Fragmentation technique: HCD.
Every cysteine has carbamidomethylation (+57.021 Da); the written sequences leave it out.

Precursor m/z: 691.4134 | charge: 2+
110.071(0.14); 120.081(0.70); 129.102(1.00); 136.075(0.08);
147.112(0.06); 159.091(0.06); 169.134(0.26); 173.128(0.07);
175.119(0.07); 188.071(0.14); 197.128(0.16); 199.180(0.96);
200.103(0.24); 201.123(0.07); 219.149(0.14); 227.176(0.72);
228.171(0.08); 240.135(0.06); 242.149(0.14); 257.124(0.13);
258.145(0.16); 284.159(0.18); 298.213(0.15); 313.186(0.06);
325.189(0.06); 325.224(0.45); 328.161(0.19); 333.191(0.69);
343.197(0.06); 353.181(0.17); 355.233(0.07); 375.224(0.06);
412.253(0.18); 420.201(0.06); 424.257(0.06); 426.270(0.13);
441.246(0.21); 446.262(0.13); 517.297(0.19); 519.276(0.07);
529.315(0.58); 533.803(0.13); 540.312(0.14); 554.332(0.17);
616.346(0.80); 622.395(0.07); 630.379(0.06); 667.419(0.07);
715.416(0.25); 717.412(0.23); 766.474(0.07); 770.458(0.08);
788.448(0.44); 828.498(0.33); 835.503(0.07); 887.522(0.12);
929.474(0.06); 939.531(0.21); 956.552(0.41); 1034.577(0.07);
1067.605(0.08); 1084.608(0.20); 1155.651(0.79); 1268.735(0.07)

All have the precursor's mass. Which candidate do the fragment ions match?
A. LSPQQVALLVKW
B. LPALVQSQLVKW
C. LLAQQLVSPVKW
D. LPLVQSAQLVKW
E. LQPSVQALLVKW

C

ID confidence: firm
Assignments:
199.180 a(2)
616.346 y(5)
1155.651 y(10)
227.176 b(2)
333.191 y(2)
529.315 y(4)
325.224 internal-PVK
956.552 y(8)
828.498 y(7)
169.134 internal-PV-CO
715.416 y(6)
200.103 internal-AQ
441.246 internal-LAQQ
939.531 y(8)-NH3
1084.608 y(9)
328.161 internal-AQQ
412.253 internal-SPVK
284.159 internal-VSP
554.332 b(5)
197.128 internal-PV
298.213 b(3)
242.149 internal-QL
257.124 internal-QQ
533.803 y(9)-H2O(2+)
426.270 b(4)
228.171 internal-VK
1067.605 y(9)-NH3
766.474 b(7)
835.503 b(8)-H2O
1268.735 y(11)
667.419 b(6)
313.186 internal-LAQ
159.091 imm W